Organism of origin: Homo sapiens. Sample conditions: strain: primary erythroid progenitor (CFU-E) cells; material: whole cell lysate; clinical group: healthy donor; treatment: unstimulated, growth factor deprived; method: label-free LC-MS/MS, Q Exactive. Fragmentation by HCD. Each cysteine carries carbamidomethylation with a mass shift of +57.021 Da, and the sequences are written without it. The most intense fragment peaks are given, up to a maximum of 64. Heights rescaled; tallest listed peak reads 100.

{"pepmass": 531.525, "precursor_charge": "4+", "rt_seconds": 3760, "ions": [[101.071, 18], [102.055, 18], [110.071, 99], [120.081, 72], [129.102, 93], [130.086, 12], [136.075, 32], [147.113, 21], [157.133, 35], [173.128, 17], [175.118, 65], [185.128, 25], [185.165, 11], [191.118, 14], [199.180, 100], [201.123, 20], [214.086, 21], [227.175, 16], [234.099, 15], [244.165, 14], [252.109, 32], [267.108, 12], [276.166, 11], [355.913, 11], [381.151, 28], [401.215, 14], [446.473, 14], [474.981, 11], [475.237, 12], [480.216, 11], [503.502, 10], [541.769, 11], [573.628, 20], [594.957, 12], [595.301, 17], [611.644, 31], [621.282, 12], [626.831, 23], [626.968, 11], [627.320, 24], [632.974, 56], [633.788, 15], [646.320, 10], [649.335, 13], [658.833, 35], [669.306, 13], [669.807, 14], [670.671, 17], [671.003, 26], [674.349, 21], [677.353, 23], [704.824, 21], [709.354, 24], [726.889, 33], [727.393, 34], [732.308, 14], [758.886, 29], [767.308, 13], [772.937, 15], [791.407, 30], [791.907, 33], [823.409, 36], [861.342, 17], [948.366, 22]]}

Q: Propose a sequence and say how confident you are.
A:
  IIGGHEVTPHSRPYM[Oxidation]ASVR | 99%

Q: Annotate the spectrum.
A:
102.055 immonium E
110.071 immonium H
136.075 immonium Y
175.118 y1
199.180 a2
227.175 b2
252.109 internal GGH
381.151 internal GGHE
474.981 y17^4
475.237 y17^4+i
541.769 y9^2
594.957 y15^3
626.831 y11-CH4SO^2
632.974 y17^3
658.833 y11^2
670.671 y18^3
671.003 y18^3+i
677.353 y12-CH4SO^2
709.354 y12^2
726.889 y13-CH4SO^2
727.393 y13-CH4SO^2+i
758.886 y13^2
791.407 y14-CH4SO^2
791.907 y14-CH4SO^2+i
823.409 y14^2